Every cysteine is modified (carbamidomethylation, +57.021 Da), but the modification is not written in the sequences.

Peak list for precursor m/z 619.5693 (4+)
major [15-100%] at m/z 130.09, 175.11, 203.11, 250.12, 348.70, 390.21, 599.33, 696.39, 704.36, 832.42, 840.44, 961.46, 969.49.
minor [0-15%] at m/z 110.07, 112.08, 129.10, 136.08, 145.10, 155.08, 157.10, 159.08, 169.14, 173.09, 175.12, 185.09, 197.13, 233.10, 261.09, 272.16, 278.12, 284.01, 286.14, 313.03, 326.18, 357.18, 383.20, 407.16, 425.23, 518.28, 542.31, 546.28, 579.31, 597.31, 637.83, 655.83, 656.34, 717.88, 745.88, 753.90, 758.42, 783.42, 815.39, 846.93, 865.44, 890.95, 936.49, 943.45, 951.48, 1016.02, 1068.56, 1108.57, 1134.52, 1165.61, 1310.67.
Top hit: TTTAAGSSHSRPGVPVEGSPGRNPGV
Assignment confidence: 90%
Competing matches: none
Modified residues: none
Chemical formula: C102H167N35O37
Monoisotopic mass: 2474.2262 Da
Precursor error: +8.8 ppm
Backbone bonds with an ion: 10 of 25
Protein match: Metal transporter CNNM3 (CNNM3, Q8NE01)
Position in protein: 682-707
Taxon: Homo sapiens
Observed mass: 2474.248 Da
Assigned peaks: 110.07 immonium H | 145.10 int TA-CO | 155.08 int PG | 157.10 y2-H2O | 169.14 int VP-CO | 173.09 int TA | 175.11 y2 | 185.09 b2-H2O | 197.13 int VP | 203.11 b2 | 272.16 y3 | 286.14 b3-H2O | 326.18 int PVE | 348.70 y7++ | 357.18 b4-H2O | 383.20 int PVEG | 425.23 int PGRN | 579.31 int PGRNPG | 599.33 y6 | 655.83 b14++ | 696.39 y7 | 704.36 b15++ | 753.90 b16++ | 783.42 y8 | 840.44 y9 | 846.93 b18++ | 951.48 y10-H2O | 969.49 y10 | 1068.56 y11 | 1165.61 y12 | 1310.67 b14

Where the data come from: Organism of origin: Homo sapiens. Fragmentation | HCD.